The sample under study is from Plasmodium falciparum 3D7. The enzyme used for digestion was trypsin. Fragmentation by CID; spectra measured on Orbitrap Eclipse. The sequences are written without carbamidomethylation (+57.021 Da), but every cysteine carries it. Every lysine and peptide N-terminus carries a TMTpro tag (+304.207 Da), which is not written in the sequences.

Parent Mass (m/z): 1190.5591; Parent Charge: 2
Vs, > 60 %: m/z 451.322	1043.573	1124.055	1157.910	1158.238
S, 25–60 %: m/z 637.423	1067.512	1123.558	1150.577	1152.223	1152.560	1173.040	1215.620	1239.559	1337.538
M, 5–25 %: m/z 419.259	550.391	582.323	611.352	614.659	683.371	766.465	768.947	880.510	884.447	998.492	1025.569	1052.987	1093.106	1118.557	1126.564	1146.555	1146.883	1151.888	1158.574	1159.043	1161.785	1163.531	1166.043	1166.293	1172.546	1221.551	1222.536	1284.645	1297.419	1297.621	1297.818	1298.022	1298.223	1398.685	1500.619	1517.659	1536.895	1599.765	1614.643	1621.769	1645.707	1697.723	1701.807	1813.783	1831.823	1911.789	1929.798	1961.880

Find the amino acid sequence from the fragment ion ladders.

Precursor neutral mass is 2379.104 Da (m/z 1190.5591, charge state 2+).

y series, reading in from the C-terminus, initial value water plus a proton (19.018):
y1 451.322: +432.304 = K(+304.21)
y2 550.391: +99.069 = V
y3 637.423: +87.032 = S
y4 766.465: +129.042 = E
y5 880.510: +114.045 = N
y6 1043.573: +163.063 = Y
y8 1215.620: +172.047 = perhaps D + G (order unknown)
The whole peptide (MH+) lies 1164.49 above the last y ion, matching an open gap

b series | from N-terminus | start H+ (1.007):
b1 419.259: +418.252 = N with the terminal +304.21
b2 582.323: +163.064 = Y
b3 683.371: +101.048 = T
b5 884.447: +201.076 = perhaps N + S (order unknown)
b6 998.492: +114.045 = N
b? 1337.538: +339.046 = an open gap
b? 1614.643: +277.105 = perhaps N + Y (order unknown)
b? 1929.798: +315.155 = an open gap
What is left from the last b ion to MH+ less water: 432.30 = K(+304.21)

Between the cleavages of b 998.492 and y 1215.620, by the precursor mass: 167.01 = S(+79.97)

Combined: NYT<gap 201.076>NS(ph)<gap 172.047>YNESVK. These steps give only the mass of each gap.

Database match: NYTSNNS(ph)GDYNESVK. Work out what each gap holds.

SN weighs 201.075, for the gap of 201.076.
GD weighs 172.048, for the gap of 172.047.
Peptide mass: 2379.088 Da (calculated).

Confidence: high, 99%
Fragment ions:
y6: 1043.573
y1: 451.322
b7-H3PO4: 1067.512
b9-H3PO4: 1239.559
y8: 1215.620
y3: 637.423
b9: 1337.538
b6: 998.492
b3: 683.371
b14-H3PO4: 1831.823
b5: 884.447
b2: 582.323
b1: 419.259
y4: 766.465
b12-H3PO4: 1645.707
y9-H3PO4: 1284.645
y10-H3PO4: 1398.685
y5: 880.510
b14-H2O: 1911.789
y2: 550.391
b14: 1929.798
y12-H3PO4: 1599.765
y6-H2O: 1025.569
b11: 1614.643